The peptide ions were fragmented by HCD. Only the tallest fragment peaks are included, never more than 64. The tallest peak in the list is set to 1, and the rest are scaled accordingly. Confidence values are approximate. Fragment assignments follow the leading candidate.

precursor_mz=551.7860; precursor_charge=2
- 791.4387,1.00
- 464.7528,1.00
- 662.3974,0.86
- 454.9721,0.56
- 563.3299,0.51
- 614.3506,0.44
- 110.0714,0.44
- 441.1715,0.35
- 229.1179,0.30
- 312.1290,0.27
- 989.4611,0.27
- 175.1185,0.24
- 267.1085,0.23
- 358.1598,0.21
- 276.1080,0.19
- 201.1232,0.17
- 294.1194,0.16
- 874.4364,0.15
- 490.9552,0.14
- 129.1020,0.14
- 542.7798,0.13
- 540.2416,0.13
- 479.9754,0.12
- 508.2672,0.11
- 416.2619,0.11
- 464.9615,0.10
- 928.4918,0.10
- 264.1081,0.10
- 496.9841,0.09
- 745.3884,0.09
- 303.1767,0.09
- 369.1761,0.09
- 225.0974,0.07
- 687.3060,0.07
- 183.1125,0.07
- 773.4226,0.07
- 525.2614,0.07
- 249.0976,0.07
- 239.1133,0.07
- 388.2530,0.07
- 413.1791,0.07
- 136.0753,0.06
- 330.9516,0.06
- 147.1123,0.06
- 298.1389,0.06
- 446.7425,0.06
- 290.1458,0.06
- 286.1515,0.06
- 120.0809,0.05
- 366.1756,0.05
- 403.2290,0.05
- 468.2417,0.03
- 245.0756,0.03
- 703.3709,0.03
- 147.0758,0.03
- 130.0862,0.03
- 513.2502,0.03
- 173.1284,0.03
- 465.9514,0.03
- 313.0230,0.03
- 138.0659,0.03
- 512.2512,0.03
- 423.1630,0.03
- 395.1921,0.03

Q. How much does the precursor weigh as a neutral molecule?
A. Mass (neutral) 1101.557 Da, computed as (m/z − 1.00728) × 2.

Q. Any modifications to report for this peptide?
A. No, none.

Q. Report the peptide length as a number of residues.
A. The peptide has 9 residues.

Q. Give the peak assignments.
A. 175.12 is y1, 303.18 is y2, 416.26 is y3, 563.33 is y4, 662.40 is y5, 791.44 is y6, 928.49 is y7, 464.75 is y7++, 508.27 is y8++, 312.13 is b3, 441.17 is b4, 540.24 is b5, 687.31 is b6, 286.15 is y2-NH3, 773.42 is y6-H2O, 294.12 is b3-H2O, 423.16 is b4-H2O, 147.08 is a2, 413.18 is a4, 542.78 is precursor-H2O++, 201.12 is int(EV-CO), 225.10 is int(SH), 229.12 is int(EV), 239.11 is int(HE-CO), 249.10 is int(HE-H2O), 267.11 is int(HE), 366.18 is int(HEV), 110.07 is immonium H, 120.08 is immonium F

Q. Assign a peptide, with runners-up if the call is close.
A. SSHEVFLQR
Chance of being right: 99%

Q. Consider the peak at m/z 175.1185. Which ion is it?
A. The ion at m/z 175.1185 is y1, corresponding to the last residue (R), charge 1+.

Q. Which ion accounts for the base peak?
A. Assignment for m/z 791.4387: y6, i.e. the last 6 residues (EVFLQR), charge 1+.

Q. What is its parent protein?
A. Sorting nexin-5 (SNX5, Q9Y5X3), residues 141 to 149.